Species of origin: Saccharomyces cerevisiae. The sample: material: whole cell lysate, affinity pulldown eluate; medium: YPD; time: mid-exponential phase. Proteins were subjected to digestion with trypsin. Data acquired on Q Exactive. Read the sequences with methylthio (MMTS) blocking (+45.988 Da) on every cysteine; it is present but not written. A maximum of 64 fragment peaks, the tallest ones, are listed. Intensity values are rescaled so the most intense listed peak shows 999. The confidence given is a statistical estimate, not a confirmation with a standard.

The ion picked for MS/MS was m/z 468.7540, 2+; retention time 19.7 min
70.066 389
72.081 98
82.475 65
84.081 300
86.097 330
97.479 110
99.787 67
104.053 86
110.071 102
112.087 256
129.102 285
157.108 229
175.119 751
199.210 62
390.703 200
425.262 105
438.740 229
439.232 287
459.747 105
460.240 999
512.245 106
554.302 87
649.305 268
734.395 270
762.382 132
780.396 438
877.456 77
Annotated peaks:
- y1 +R, 175.119
- y3 +HL, 425.262
- y4 +E, 554.302
- y6 +PE, 780.396
- y6²⁺, 390.703
- b4, 512.245
- b5 +H, 649.305
- b6 +L, 762.382
- y1-H2O, 157.108
- a6, 734.395
- precursor-H2O²⁺, 459.747
- precursor-NH3²⁺, 460.240
- imm(P), 70.066
- imm(L/I), 86.097
- imm(H), 110.071
- imm(R-NH3), 112.087
Interpretation: RPEEHLR
How sure: 0.99
Other possibilities: none close
Modifications: none
Theoretical neutral mass: 935.4937 Da
Mass error: -0.3 ppm
Bonds covered: 5 of 6
Organism: Saccharomyces cerevisiae
Observed mass: 935.493 Da
Stretches of unproven order: P2-E3